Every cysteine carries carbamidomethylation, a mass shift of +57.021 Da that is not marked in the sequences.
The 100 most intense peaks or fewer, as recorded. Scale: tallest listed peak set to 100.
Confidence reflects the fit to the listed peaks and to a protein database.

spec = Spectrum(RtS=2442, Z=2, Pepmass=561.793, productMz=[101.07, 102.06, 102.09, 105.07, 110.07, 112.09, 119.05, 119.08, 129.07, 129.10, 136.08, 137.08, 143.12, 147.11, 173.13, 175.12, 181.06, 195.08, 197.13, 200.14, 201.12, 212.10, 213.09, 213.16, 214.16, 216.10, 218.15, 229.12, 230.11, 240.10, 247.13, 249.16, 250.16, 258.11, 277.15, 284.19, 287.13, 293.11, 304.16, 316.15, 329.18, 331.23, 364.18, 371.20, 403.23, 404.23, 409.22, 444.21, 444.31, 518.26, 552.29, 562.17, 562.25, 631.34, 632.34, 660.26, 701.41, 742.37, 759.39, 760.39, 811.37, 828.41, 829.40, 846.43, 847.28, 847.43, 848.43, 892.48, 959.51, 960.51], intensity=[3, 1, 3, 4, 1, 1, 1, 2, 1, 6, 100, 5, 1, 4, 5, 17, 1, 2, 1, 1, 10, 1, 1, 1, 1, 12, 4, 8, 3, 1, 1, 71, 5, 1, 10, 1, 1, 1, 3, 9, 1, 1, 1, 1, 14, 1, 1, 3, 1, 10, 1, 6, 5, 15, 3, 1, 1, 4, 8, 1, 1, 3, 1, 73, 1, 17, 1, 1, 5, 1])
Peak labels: y1 +R (175.12), y2 +E (304.16), y3 +V (403.23), y4 +D (518.26), y5 +I (631.34), y6 +Q (759.39), y7 +S (846.43), y8 +I (959.51), b2 +YI (277.15), b3 +S (364.18), y2-NH3 (287.13), y6-NH3 (742.37), y6-H2O 2+ (371.20), y7-H2O (828.41), y7-NH3 (829.40), a2 (249.16), int(IS-CO) (173.13), int(IS) (201.12), int(SQ) (216.10), int(ID) (229.12), int(ISQ) (329.18), int(SQID) (444.21), immonium Q (101.07), immonium E (102.06), immonium R-NH3 (112.09), immonium Y (136.08), immonium Y isotope (137.08), a2 isotope (250.16), y3 isotope (404.23), y5 isotope (632.34), y7 isotope (847.43), y7 2nd isotope (848.43), y8 isotope (960.51)
Possible sequences:
1. YISQIDVER (99%)
Modified residues: none | Formula: C49H79N13O17 | Explained intensity: 85% | Cleavages seen: 8 of 8 | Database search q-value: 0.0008 | Observed mass: 1121.571 Da

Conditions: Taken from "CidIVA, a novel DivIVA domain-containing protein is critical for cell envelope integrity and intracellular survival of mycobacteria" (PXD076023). Recorded for this sample: organism: Mycobacterium smegmatis; material: cell lysate immunoprecipitate; treatment: anti-FLAG pull-down; time: 12 h growth. The proteins were cleaved with trypsin. Fragmentation: HCD; instrument: orbitrap.